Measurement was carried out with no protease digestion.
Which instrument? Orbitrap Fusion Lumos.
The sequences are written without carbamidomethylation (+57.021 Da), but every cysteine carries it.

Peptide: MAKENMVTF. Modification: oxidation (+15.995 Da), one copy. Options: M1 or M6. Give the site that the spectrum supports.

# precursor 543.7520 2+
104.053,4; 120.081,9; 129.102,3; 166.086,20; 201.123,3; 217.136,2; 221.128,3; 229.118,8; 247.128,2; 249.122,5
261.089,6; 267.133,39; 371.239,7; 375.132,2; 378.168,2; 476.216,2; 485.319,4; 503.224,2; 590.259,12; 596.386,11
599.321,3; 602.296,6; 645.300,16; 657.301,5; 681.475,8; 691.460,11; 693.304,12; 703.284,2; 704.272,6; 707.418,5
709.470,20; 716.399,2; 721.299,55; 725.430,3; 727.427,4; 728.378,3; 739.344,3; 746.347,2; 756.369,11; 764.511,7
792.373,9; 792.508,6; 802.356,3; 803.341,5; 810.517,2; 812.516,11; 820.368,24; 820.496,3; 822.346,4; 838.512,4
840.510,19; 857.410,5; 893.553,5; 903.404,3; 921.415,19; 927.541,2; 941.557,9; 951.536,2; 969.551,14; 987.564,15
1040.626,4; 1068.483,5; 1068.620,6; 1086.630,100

The observation of b4 at 476.216 and b5 at 590.259 is consistent with M1 and inconsistent with M6. The peptide is M[Oxidation]AKENMVTF, with the modification on M1.

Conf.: high, 98%
Identified fragments:
* 104.053 = imm M
* 120.081 = imm F
* 166.086 = y1
* 249.122 = y2-H2O
* 267.133 = y2
* 375.132 = internal-ENM
* 476.216 = b4
* 503.224 = internal-KENM
* 590.259 = b5
* 657.301 = b6-CH4SO
* 693.304 = a6
* 703.284 = b6-H2O
* 704.272 = b6-NH3
* 721.299 = b6
* 756.369 = b7-CH4SO
* 792.373 = a7
* 802.356 = b7-H2O
* 803.341 = b7-NH3
* 820.368 = b7
* 903.404 = b8-H2O
* 921.415 = b8